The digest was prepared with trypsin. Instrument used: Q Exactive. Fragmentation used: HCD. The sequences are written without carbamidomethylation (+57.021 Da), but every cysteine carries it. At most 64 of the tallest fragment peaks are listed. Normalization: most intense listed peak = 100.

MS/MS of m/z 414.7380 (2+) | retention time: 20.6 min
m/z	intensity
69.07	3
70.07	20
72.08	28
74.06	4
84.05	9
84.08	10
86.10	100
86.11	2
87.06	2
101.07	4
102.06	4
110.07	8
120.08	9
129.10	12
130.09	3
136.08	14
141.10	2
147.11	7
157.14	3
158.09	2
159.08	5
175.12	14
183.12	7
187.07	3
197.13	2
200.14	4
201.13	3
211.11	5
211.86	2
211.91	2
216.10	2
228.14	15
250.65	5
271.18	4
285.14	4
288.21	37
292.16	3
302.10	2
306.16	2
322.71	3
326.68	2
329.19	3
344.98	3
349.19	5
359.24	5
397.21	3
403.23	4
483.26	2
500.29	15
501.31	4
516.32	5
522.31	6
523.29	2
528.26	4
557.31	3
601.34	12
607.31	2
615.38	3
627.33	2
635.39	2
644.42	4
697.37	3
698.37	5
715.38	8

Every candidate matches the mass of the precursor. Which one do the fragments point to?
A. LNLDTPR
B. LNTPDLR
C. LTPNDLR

The answer is B. The matched b and y ions number 4 for A, 9 for B and 4 for C.

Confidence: 0.99
Fragment assignments:
- immonium L/I, 86.10
- y2, 288.21
- immonium P, 70.07
- b2, 228.14
- y4, 500.29
- y1, 175.12
- y5, 601.34
- y6, 715.38
- b2-NH3, 211.11
- y4++, 250.65
- y6-H2O++, 349.19
- y3, 403.23
- immonium T, 74.06
- a2, 200.14
- y2-NH3, 271.18
- y6-H2O, 697.37
- b3, 329.19
- y1-NH3, 158.09
- int NT, 216.10
- immonium N, 87.06
- y4-NH3, 483.26